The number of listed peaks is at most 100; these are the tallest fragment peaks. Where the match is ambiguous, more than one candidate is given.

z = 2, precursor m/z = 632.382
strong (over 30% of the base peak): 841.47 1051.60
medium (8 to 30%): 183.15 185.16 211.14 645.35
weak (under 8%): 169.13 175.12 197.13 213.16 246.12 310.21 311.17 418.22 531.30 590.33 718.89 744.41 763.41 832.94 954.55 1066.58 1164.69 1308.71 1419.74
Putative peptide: VLPLPVNLWGR
Probability: 0.99
Mods: none
Calculated monoisotopic mass: 1262.7499 Da
Share of listed intensity explained: 92%
Backbone bonds with an ion: 9 of 10
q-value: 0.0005
Source protein: human endogenous retrovirus K endopeptidase (gag, Q61213)
Protein's organism: Mus musculus
Specificity: one end was not made by the enzyme
Stretches of unproven order: W9-G10
Peak assignments: 169.13 -> int. PV-CO | 175.12 -> y1 | 183.15 -> int. LP-CO | 185.16 -> a2 | 197.13 -> int. PV | 211.14 -> int. LP | 213.16 -> b2 | 310.21 -> b3 | 311.17 -> int. PVN | 418.22 -> y3 | 531.30 -> y4 | 645.35 -> y5 | 744.41 -> y6 | 841.47 -> y7 | 954.55 -> y8 | 1051.60 -> y9 | 1164.69 -> y10

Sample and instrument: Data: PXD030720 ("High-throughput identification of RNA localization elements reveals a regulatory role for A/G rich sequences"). Organism(s): Mus musculus. Experimental condition: material: RNA pull-down eluate from differentiated neuronal cell lysate; extract: desthiobiotinylated RNA affinity purification. Protein digestion was performed with trypsin. Spectra from Q Exactive HF. The software merged each recognised isotope cluster into one peak at charge 1.